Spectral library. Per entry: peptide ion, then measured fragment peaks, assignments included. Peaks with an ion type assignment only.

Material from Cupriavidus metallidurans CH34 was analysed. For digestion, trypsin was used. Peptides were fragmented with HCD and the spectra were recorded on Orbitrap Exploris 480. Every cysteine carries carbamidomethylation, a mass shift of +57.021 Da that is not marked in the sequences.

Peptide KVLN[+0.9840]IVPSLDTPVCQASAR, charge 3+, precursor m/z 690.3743
157.097 8 int(PS-28)
167.082 8 int(PS-18)
169.134 42 int(VP-28)
175.119 26 y1
185.092 10 int(PS)
197.128 21 int(VP)
201.124 10 int(SL)
328.185 8 int(VLN[+0.9840])
333.190 17 y3
342.202 7 int(LN[+0.9840]I)
404.227 21 y4
413.204 30 int(PSLD)
438.274 16 b4-18
444.723 34 y8^2+
532.285 21 y5
569.365 10 b5
640.445 9 a6
650.424 9 b6-18
668.435 38 b6
692.316 89 y6
791.386 35 y7
864.930 8 y16^2+
888.434 100 y8
989.476 9 y9
1104.495 10 y10
Conf.: fairly high, 90%

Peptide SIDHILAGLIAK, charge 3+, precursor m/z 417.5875
130.086 14 y1-17
147.113 35 y1
173.128 100 a2
201.124 9 b2
218.150 36 y2
223.157 5 int(HI-28)
225.098 13 int(DH-28)
242.150 14 int(LAG)
251.151 4 int(HI)
253.092 54 int(DH)
284.195 6 int(GLI)
331.234 19 y3
355.234 14 int(ILAG)
366.175 25 int(IDH)
425.214 17 a4
453.208 26 b4
468.311 10 y9^2+
479.262 8 int(IDHI)
501.337 17 y5
517.313 4 b10^2+
525.820 4 y10^2+
538.301 8 a5
548.280 6 b5-18
566.293 16 b5
572.376 23 y6
679.379 5 b6
685.458 23 y7
798.545 12 y8
807.436 6 b8
Conf.: high, 99%

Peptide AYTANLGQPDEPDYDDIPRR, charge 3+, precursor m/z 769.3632
175.119 95 y1
185.091 12 int(PD-28)
186.087 29 int(AN)
200.140 10 int(NL-28)
207.113 100 a2
213.086 29 int(PD)
228.133 22 int(NL)
235.107 43 b2
271.180 24 y4^2+
287.136 20 int(TAN)
299.170 17 int(ANL)
318.146 41 b3-18
336.156 29 b3
342.131 21 int(PDE)
389.182 15 b4-18
428.270 18 y3
467.744 15 y7^2+
504.214 14 b5-17
541.356 80 y4
554.211 16 int(PDEPD)
573.783 34 y9^2+
629.294 28 y10-18^2+
638.301 58 y10^2+
656.382 37 y5
744.341 83 y12^2+
799.863 19 y13-17^2+
836.884 74 y14^2+
893.419 21 y15^2+
893.927 25 y15^2+ M+1
917.462 10 y7-17
934.474 25 y7
950.447 24 y16^2+
985.968 26 y17^2+
1036.485 25 y18^2+
1129.524 25 y9-17
1146.541 15 y9
Conf.: high, 99%